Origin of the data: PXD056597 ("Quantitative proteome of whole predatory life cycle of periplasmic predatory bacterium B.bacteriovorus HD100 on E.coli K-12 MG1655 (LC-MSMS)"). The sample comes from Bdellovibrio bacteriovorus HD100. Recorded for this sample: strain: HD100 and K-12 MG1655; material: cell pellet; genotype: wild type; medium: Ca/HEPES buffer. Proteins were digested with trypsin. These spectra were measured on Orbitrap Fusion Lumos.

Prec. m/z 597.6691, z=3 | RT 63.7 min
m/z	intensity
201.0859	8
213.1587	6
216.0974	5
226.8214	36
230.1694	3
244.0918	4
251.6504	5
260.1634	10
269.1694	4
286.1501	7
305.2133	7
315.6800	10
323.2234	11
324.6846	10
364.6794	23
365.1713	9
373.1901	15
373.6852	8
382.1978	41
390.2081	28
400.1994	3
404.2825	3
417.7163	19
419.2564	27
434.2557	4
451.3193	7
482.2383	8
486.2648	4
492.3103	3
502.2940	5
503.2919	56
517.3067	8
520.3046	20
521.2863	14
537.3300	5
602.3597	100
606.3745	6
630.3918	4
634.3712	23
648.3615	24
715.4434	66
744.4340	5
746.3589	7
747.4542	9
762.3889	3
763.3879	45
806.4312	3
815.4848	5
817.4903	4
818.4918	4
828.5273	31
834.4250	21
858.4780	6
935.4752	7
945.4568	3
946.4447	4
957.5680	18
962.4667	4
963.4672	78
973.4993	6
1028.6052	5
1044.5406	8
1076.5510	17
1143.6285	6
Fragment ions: 390.2081 -> y3; 503.2919 -> y4; 602.3597 -> y5; 715.4434 -> y6; 828.5273 -> y7; 957.5680 -> y8; 1028.6052 -> y9; 1143.6285 -> y10; 419.2564 -> b1; 520.3046 -> b2; 648.3615 -> b3; 763.3879 -> b4; 834.4250 -> b5; 963.4672 -> b6; 1076.5510 -> b7; 286.1501 -> y2-NH3; 486.2648 -> y4-NH3; 502.2940 -> b2-H2O; 746.3589 -> b4-NH3; 945.4568 -> b6-H2O; 946.4447 -> b6-NH3; 492.3103 -> a2; 806.4312 -> a5; 935.4752 -> a6; 201.0859 -> int AE; 213.1587 -> int IV; 216.0974 -> int SQ; 244.0918 -> int QD; 305.2133 -> intact tag
Peptide: [TMTpro]-NTQDAELIVISQR (prob. 99%)
Mods: a TMTpro tag on the N-terminus | Formula: C70[13C]7H132N20[15N]2O26 | Precursor mass error: -0.2 ppm | Protein match: Putative transcriptional regulator (Bd3101, Q6MIQ0) | Taxon: Bdellovibrio bacteriovorus | Observed mass: 1789.985 Da | Stretches of unproven order: S11-R13